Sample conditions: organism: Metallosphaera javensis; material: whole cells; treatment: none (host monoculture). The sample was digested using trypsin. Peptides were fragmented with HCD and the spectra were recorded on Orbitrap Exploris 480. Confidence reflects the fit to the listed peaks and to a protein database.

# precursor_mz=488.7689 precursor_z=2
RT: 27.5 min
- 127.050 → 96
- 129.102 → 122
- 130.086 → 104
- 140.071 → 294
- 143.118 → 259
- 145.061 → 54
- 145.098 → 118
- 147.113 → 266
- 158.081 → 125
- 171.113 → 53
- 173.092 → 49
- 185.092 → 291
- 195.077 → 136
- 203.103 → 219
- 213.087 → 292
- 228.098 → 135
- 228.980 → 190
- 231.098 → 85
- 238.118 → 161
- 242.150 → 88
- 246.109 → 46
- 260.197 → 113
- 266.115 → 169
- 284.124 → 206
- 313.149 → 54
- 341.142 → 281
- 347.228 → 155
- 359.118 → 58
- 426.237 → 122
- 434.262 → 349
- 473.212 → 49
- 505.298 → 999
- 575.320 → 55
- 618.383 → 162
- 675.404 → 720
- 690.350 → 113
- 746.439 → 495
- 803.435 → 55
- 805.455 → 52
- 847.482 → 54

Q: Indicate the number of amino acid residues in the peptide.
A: It has 10 residues.

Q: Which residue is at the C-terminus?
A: Lysine (K).

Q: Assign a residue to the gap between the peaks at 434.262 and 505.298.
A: A gap of 71.036 fits alanine (A), residue mass 71.037.

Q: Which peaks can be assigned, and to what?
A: [(129.102, "y1-H2O"), (130.086, "y1-NH3"), (143.118, "int. GI-CO"), (145.098, "int. TA-CO"), (147.113, "y1"), (171.113, "int. GI"), (173.092, "int. TA"), (203.103, "a2"), (213.087, "b2-H2O"), (228.098, "int. ASS-H2O"), (231.098, "b2"), (242.150, "int. AGI"), (246.109, "int. ASS"), (260.197, "y2"), (284.124, "b3-H2O"), (341.142, "b4-H2O"), (347.228, "y3"), (434.262, "y4"), (505.298, "y5"), (618.383, "y6"), (675.404, "y7"), (746.439, "y8"), (847.482, "y9")]

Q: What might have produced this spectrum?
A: ETAGIASSLK, high